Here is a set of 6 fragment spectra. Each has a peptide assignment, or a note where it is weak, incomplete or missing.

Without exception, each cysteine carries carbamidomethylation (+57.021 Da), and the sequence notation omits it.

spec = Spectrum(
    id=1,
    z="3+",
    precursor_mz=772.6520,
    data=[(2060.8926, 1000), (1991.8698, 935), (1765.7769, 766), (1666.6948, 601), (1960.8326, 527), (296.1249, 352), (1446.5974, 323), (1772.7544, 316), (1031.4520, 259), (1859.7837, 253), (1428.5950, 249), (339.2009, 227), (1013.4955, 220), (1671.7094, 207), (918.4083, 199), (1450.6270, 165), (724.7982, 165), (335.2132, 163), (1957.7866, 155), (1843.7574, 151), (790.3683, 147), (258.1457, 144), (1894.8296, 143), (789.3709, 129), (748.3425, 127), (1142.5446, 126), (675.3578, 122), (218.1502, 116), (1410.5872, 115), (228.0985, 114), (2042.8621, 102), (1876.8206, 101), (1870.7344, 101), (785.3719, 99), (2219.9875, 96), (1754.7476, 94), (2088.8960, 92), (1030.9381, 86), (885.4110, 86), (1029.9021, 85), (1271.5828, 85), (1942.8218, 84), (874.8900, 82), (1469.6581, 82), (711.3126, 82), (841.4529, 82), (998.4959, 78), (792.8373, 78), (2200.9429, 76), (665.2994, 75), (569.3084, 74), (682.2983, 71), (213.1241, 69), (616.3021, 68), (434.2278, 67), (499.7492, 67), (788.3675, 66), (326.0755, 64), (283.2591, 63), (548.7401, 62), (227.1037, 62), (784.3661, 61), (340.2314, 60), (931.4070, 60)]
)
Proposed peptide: TGVTSTSDS(+79.97)EEEGDDQEGEK(+4.03)K(+4.03) - 75%; TGVTSTS(+79.97)DSEEEGDDQEGEK(+4.03)K(+4.03) - 15%; TGVTST(+79.97)SDSEEEGDDQEGEK(+4.03)K(+4.03) - 5%
The doubt is over which residue is modified.
Protein's organism: Homo sapiens
Neutral mass: 2314.934 Da
Annotated peaks, assuming the first:
283.26: y2
841.45: y7
1013.50: y9
1142.54: y10
1271.58: y11
1870.73: y16
1957.79: y17
258.15: b3
1469.66: y13-H3PO4
792.84: y14-H3PO4++
1671.71: y15-H3PO4
1772.75: y16-H3PO4
1859.78: y17-H3PO4
1960.83: y18-H3PO4

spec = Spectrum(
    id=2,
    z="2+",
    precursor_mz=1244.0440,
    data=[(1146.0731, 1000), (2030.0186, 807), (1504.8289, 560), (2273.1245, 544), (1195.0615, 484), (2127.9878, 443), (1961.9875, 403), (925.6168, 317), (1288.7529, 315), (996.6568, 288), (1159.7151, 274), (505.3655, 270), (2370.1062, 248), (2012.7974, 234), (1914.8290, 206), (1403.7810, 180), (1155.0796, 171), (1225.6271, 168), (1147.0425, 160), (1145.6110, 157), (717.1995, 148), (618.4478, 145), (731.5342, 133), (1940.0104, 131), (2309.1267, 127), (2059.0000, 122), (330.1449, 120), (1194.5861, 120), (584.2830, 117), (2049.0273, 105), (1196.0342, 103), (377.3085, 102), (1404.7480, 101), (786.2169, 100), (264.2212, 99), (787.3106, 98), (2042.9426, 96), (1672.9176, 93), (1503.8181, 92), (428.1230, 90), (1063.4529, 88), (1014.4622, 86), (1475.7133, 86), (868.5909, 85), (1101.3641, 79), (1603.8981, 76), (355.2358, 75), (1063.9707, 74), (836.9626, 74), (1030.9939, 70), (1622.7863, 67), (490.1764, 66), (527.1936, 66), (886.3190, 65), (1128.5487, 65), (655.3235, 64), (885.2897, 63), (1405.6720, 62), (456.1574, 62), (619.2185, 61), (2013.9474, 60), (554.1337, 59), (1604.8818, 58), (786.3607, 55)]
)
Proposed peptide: YPS(+79.97)CES(+79.97)VTDEYAGHLIQILK(+4.03) - 99%
Modified residues: phosphorylation on S3, phosphorylation on S6 and a SILAC label on K20
Intensity explained: 46%
Bond coverage: 15 of 19
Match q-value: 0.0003
Protein's organism: Homo sapiens
Neutral mass: 2486.073 Da
Order not shown by the fragments: Y1-S3, C4-E5, L19-K20
Annotated peaks:
264.22: y2
377.31: y3
505.37: y4
618.45: y5
731.53: y6
868.59: y7
925.62: y8
996.66: y9
1159.72: y10
1288.75: y11
1403.78: y12
1504.83: y13
1603.90: y14
428.12: b3
717.20: b5
1672.92: y15-H3PO4
836.96: y15-H3PO4++
1961.99: y17-H3PO4
2042.94: y17-NH3
330.14: b3-H3PO4
490.18: b4-H3PO4
619.22: b5-H3PO4
786.22: b6-H3PO4
885.29: b7-H3PO4
1101.36: b9-H3PO4
2012.80: b17-H3PO4
1063.45: b18-H3PO4++
1195.06: precursor-H3PO4++
355.24: LIQ internal
554.13: PS(+79.97)CE internal

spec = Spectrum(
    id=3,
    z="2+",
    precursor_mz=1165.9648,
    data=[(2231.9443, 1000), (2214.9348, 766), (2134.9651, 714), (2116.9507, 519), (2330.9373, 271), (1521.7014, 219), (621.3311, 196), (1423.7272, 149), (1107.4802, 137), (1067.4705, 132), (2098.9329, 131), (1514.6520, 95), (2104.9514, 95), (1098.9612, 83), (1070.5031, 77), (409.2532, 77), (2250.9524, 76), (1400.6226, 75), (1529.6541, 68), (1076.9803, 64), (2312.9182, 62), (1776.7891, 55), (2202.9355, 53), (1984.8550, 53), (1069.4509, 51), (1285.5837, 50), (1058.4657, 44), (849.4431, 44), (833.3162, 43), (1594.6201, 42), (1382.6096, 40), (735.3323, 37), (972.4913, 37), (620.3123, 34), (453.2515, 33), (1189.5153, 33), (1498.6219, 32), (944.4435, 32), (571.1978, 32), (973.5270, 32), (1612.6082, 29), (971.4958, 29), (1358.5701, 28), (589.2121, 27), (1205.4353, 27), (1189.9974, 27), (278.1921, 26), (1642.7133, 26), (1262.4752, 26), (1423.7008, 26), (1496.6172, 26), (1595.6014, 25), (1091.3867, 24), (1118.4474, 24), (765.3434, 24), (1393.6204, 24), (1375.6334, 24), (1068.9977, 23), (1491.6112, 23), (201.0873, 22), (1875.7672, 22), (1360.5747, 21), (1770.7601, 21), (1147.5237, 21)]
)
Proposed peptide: TEAR(+6.02)S(+79.97)SDEENGPPSS(+79.97)PDLDR(+6.02) - 35%; T(+79.97)EAR(+6.02)SSDEENGPPSS(+79.97)PDLDR(+6.02) - 25%; TEAR(+6.02)SS(+79.97)DEENGPPSS(+79.97)PDLDR(+6.02) - 20%
The doubt is over which residue is modified.
Neutral mass: 2329.915 Da
Annotated peaks, assuming the first:
409.25: y3
621.33: y5
1069.45: y9
1498.62: y13
833.32: b7
1091.39: b9
1205.44: b10
1262.48: b11
971.50: y9-H3PO4
1400.62: y13-H3PO4
1595.60: y14-H2O
620.31: b6-H3PO4
735.33: b7-H3PO4
1107.48: b10-H3PO4
1358.57: b13-H3PO4
1612.61: b15-H3PO4
2330.94: precursor

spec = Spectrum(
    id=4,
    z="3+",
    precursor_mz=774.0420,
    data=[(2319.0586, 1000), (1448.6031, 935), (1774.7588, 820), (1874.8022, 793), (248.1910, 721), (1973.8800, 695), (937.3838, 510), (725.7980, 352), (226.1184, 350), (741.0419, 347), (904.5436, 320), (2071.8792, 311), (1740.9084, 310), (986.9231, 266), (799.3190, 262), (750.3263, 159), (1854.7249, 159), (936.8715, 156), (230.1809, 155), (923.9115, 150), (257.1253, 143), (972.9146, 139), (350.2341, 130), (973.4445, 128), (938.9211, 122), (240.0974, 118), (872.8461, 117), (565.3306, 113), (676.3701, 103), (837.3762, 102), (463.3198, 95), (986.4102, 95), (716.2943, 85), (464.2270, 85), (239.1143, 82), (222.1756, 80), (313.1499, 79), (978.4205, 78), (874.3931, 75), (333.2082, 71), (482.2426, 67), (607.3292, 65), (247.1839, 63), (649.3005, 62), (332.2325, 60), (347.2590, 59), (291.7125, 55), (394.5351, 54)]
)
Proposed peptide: QQPQPSQTES(+79.97)PQEAQIIQAK(+4.03) - 75%; QQPQPSQT(+79.97)ESPQEAQIIQAK(+4.03) - 10%
The doubt is over which residue is modified.
Protein's organism: Homo sapiens
Neutral mass: 2319.104 Da
Annotated peaks, assuming the first:
222.18: y2
350.23: y3
463.32: y4
904.54: y8
565.33: y10++
257.13: b2
482.24: b4
333.21: y3-NH3
1740.91: y16-H3PO4
239.11: b2-H2O
240.10: b2-NH3
464.23: b4-H2O
649.30: b6-NH3

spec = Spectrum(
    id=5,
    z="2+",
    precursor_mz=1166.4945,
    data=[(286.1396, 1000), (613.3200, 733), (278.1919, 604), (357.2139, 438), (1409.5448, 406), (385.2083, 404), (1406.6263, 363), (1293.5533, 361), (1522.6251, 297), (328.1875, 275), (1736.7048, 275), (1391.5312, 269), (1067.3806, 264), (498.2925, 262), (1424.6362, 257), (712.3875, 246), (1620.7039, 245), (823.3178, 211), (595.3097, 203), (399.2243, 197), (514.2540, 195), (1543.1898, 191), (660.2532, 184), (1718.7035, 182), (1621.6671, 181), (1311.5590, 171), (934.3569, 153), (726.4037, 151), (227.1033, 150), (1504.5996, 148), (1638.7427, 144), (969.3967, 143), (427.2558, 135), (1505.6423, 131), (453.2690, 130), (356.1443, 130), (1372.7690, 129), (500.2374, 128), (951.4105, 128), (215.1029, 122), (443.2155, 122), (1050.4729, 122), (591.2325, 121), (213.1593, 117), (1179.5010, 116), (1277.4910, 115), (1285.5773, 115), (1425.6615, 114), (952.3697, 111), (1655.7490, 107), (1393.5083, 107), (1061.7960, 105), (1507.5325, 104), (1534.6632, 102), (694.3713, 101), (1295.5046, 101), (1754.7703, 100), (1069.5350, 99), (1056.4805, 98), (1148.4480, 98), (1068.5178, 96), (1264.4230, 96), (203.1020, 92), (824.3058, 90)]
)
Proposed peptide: VADVLDVLNEVDEYS(+79.97)GSS(+79.97)EK(+4.03) - 65%; VADVLDVLNEVDEYS(+79.97)GS(+79.97)SEK(+4.03) - 30%
The doubt is over which residue is modified.
Protein's organism: Homo sapiens
Neutral mass: 2330.974 Da
Annotated peaks, assuming the first:
591.23: y5
1264.42: y10
286.14: b3
385.21: b4
498.29: b5
613.32: b6
712.39: b7
660.25: y6-H3PO4
823.32: y7-H3PO4
1067.38: y9-H3PO4
1295.50: y11-H3PO4
1409.54: y12-H3PO4
1522.63: y13-H3PO4
595.31: b6-H2O
694.37: b7-H2O
357.21: a4
213.16: VL internal
215.10: DV internal
328.19: DVL internal
399.22: ADVL internal
427.26: VLDV internal
443.22: DVLD internal

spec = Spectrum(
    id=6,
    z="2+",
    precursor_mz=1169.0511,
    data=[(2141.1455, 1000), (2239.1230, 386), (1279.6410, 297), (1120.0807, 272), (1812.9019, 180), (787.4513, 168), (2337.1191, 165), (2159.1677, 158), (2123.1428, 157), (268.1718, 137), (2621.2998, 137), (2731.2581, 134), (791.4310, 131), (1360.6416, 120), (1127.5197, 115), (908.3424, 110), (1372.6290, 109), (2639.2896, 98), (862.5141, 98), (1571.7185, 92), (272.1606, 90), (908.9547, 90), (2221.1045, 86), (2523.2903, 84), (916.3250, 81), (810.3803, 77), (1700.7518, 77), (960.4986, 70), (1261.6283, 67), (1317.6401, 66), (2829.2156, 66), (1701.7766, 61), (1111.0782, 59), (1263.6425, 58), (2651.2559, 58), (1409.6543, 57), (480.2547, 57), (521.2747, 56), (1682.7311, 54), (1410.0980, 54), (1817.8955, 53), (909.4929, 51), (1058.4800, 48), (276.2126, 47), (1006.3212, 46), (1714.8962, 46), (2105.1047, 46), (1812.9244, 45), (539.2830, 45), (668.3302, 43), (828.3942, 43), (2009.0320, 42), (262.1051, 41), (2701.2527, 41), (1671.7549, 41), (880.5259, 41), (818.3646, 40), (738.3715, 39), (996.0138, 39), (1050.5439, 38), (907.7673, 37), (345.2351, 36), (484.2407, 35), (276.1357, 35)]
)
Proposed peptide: R(+6.02)LS(+79.97)S(+79.97)ASTGK(+4.03)PPLSVEDDFEK(+4.03) - 25%; R(+6.02)LS(+79.97)SAS(+79.97)TGK(+4.03)PPLSVEDDFEK(+4.03) - 15%; R(+6.02)LSS(+79.97)AS(+79.97)TGK(+4.03)PPLSVEDDFEK(+4.03) - 10%
The doubt is over which residue is modified.
Neutral mass: 2336.088 Da
Annotated peaks, assuming the first:
1279.64: y11
276.21: b2
1058.48: b9
1261.63: y11-H2O
345.24: b3-H3PO4
908.34: b8-H2O
960.50: b9-H3PO4
1812.90: b17-H3PO4
1120.08: precursor-H3PO4++

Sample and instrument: The analysed material came from Homo sapiens. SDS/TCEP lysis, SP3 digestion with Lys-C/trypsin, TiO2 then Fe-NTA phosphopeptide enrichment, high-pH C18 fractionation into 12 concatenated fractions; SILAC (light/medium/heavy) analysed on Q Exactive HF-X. Enzymatic digestion was performed using trypsin. Analysis was carried out on Q Exactive HF-X. Charge deconvolution was applied to those fragments whose charge was readable.